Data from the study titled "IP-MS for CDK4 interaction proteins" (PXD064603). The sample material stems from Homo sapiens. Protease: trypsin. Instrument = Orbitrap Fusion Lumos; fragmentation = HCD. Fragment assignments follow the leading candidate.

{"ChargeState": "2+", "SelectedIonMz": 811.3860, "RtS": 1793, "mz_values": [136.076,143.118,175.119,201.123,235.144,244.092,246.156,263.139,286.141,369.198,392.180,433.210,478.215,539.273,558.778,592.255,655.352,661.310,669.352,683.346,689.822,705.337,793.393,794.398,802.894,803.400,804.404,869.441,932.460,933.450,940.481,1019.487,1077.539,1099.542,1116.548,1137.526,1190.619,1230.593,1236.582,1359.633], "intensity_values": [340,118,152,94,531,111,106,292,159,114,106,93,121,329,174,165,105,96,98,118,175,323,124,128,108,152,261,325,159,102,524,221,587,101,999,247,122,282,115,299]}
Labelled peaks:
immonium Y 136.076
y1 175.119
a2 235.144
EN internal 244.092
b2 263.139
b3 392.180
y3 478.215
y9++ 558.778
y4 592.255
y5 705.337
y6 804.404
y7 932.460
y8 1019.487
y9 1116.548
y10 1230.593
y11 1359.633
Interpretation: YVENPSQVLNC(+71.04)ER
Posterior probability: 70%
Observed mass: 1620.757 Da